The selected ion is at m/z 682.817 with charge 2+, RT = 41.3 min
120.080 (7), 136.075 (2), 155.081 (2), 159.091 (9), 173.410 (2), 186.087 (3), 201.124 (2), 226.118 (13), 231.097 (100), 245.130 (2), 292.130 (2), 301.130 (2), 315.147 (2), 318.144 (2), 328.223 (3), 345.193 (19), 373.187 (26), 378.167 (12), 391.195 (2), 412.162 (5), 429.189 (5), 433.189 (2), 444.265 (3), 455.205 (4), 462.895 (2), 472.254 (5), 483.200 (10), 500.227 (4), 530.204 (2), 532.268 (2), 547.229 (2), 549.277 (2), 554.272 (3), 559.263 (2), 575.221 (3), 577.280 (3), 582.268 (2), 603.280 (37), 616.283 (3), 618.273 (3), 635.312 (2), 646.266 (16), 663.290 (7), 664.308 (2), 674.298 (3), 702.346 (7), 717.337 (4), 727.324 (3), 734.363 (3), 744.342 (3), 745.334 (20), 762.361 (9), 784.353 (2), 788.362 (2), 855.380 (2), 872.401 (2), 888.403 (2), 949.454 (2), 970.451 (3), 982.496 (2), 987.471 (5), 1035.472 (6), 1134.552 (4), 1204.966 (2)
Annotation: 231.097 -> y2; 603.280 -> y6; 373.187 -> int(PGAF); 745.334 -> b7-NH3; 646.266 -> b6-NH3; 226.118 -> int(PGA); 378.167 -> y3; 483.200 -> b5-NH3; 762.361 -> b7; 159.091 -> Imm-W; 663.290 -> b6; 702.346 -> y7; 120.080 -> Imm-F; 987.471 -> b10; 412.162 -> b4-NH3; 429.189 -> b4; 500.227 -> b5; 1134.552 -> b11; 744.342 -> b7-H2O; 734.363 -> a7; 674.298 -> parent-NH3(2+); 970.451 -> b10-NH3; 186.087 -> b2; 155.081 -> int(PG); 315.147 -> int(WGA); 292.130 -> int(GAY); 301.130 -> int(NW); 136.075 -> Imm-Y; 245.130 -> int(FP)
Interpretation: ANWGAYVPGAFPD
Match probability: 0.98
PTMs: none | Cleavages seen: 7 of 12 | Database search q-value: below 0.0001 | Protein's organism: Ferrimicrobium acidiphilum | Measured neutral mass: 1363.619 Da | Termini: one end was not made by the enzyme

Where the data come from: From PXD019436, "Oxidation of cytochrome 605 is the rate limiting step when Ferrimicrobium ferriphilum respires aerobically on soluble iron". Origin (species): Ferrimicrobium acidiphilum DSM 19497. Conditions of this sample: strain: DSM 19497; material: cells. Protease used: trypsin. Fragmentation was carried out by HCD, with Orbitrap Fusion as the instrument.